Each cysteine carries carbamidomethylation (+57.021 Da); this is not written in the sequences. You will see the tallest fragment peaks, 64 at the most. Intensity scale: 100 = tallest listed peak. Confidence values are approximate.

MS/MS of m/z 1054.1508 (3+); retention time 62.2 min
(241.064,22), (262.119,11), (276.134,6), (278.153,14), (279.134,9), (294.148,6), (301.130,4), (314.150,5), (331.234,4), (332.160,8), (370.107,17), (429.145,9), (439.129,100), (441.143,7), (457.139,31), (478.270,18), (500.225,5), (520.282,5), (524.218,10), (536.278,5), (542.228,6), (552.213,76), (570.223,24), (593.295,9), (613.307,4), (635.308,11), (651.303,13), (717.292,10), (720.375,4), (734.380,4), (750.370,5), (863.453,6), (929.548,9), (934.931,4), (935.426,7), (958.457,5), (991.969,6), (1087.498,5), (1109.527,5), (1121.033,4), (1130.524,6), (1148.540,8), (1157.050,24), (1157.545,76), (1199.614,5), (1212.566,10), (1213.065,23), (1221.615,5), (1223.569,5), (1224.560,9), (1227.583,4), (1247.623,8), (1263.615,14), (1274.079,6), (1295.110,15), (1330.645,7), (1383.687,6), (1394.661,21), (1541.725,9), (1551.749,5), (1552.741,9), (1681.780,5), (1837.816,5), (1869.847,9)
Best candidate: CPEAM(ox)LQPSFLGMESAGLHETTYN(deam)SIMK at M+1 (prob. 0.90)
PTMs: oxidation on M5 and deamidation on N24
Elemental formula: C135H211N33O46S4
Monoisotopic mass: 3158.4069 Da
Bond coverage: 12 of 27
Order not fixed by the main ion series: C1-Q7, P8-F10, G12-M13, S15-A16, G17-L18, T21-Y23, S25-I26, M27-K28
What each peak is: y2+ = 278.153; PSF-H2O internal = 314.150; PSF internal = 332.160; y4+ = 478.270; y5+ = 593.295; y17++ = 935.426; y8+ = 958.457; y18++ = 991.969; y9+ = 1087.498; y21-H2O++ = 1148.540; y21++ = 1157.545; y22-H2O++ = 1212.566; y22-NH3++ = 1213.065; y10+ = 1224.560; y12+ = 1394.661; y14+ = 1552.741; y15+ = 1681.780; y17+ = 1869.847

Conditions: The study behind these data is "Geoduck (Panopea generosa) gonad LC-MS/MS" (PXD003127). The sample: organism: Panopea generosa; material: gonad. Digestion protease: trypsin. The mass spectrometer used was Q Exactive, with HCD as the fragmentation method.